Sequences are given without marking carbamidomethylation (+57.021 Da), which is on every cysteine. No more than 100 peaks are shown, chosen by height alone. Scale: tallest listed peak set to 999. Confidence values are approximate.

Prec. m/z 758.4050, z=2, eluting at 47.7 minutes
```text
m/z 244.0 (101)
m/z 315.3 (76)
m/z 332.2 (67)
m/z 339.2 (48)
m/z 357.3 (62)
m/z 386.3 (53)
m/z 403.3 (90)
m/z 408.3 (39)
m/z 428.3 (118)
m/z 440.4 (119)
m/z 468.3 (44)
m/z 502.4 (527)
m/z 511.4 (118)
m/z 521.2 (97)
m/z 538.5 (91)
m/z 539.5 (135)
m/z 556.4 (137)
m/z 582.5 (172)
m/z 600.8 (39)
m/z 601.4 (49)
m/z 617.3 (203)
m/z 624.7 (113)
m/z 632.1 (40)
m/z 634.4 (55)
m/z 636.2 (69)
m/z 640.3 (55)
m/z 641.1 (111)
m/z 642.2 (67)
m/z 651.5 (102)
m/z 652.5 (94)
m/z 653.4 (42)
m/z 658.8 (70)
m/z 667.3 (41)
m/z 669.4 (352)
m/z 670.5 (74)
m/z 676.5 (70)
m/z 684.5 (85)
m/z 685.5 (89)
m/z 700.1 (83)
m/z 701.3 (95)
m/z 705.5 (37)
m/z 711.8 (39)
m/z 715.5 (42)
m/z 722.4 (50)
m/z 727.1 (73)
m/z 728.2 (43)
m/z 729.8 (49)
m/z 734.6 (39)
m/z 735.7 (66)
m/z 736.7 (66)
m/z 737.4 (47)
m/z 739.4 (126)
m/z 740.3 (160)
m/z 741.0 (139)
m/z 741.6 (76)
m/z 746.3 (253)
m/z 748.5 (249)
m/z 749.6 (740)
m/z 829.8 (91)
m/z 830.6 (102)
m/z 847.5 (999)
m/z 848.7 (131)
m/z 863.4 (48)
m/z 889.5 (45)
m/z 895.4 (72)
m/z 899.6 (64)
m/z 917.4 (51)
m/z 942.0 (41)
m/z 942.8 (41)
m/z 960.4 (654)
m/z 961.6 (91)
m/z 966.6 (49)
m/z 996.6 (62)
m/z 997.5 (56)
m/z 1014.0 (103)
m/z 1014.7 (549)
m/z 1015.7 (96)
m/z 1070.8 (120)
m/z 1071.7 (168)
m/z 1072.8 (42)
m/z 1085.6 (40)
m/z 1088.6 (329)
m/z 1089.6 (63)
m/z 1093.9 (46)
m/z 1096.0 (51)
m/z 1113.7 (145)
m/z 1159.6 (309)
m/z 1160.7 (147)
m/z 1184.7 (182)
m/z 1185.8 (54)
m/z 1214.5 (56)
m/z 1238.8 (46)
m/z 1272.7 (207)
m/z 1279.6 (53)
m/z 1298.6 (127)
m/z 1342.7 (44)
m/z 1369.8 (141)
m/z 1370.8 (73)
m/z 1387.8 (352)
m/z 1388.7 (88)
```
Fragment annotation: 332.2 y3 +NAK | 403.3 y4 +A | 502.4 y5 +V | 617.3 y6 +D | 746.3 y7 +E | 847.5 y8 +T | 960.4 y9 +I | 1088.6 y10 +Q | 1159.6 y11 +A | 1272.7 y12 +I | 1387.8 y13 +D | 244.0 b2 +KD | 357.3 b3 +I | 428.3 b4 +A | 556.4 b5 +Q | 669.4 b6 +I | 899.6 b8 +TE | 1014.7 b9 +D | 1113.7 b10 +V | 1184.7 b11 +A | 1298.6 b12 +N | 1369.8 b13 +A | 315.3 y3-NH3 | 386.3 y4-NH3 | 1071.7 y10-NH3 | 339.2 b3-H2O | 538.5 b5-H2O | 539.5 b5-NH3 | 651.5 b6-H2O | 996.6 b9-H2O | 1085.6 a10 | 685.5 b13^2 or y13-H2O^2 | 749.6 parent-H2O^2 | 670.5 b6 iso1 | 848.7 y8 iso1 | 961.6 y9 iso1 | 1015.7 b9 iso1 | 1072.8 y10-NH3 iso1 | 1089.6 y10 iso1 | 1160.7 y11 iso1 | 1185.8 b11 iso1 | 1388.7 y13 iso1
Best candidate: KDIAQITEDVANAK - 0.99
Modifications: none | Elemental formula: C64H110N18O24 | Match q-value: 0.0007 | Protein's organism: Saccharomyces cerevisiae

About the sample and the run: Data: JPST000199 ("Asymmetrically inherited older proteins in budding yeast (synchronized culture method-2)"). The origin of the sample is Saccharomyces cerevisiae. Experimental condition: run type: fraction series; material: daughter cells; time: one synchronized cell cycle from virgin G1 cells; fraction: 4. Digestion was done with trypsin. These spectra were measured on LTQ Orbitrap. Fragment m/z values are accurate only to about 0.5.